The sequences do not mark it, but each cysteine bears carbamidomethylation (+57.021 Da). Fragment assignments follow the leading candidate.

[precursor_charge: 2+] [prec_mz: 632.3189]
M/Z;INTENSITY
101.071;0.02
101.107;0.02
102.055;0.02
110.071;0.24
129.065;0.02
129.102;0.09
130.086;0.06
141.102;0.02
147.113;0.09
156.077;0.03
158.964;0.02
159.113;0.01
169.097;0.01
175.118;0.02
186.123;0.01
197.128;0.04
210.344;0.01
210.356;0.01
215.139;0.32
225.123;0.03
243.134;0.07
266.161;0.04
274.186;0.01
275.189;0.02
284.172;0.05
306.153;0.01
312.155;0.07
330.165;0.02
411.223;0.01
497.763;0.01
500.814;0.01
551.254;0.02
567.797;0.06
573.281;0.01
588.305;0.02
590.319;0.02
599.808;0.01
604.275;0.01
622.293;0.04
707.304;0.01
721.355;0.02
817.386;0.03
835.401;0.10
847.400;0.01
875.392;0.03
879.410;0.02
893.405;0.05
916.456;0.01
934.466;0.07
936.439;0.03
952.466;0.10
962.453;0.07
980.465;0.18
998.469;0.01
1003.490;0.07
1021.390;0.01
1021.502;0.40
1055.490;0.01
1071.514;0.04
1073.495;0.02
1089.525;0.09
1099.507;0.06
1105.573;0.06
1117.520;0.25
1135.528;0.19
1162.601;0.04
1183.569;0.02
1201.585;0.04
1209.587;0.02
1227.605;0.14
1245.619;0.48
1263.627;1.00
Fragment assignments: no assignments
Best match: no confident match
Precursor neutral mass: 1262.623 Da

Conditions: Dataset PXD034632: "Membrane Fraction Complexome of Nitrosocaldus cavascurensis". This one is from Candidatus Nitrosocaldus cavascurensis. Sample conditions: material: cell membrane fraction; medium: freshwater medium with 1 mM ammonium chloride and 1 mM pyruvate; setting: bioreactor batch culture at 68 °C, pH 7.0; extract: n-dodecyl-beta-D-maltoside solubilized membrane proteins, blue-native PAGE gel bands. The digesting enzyme was trypsin. Instrument | Q Exactive HF. These are deconvoluted peaks, so an ion of higher charge, the precursor included, can appear at its 1+ m/z.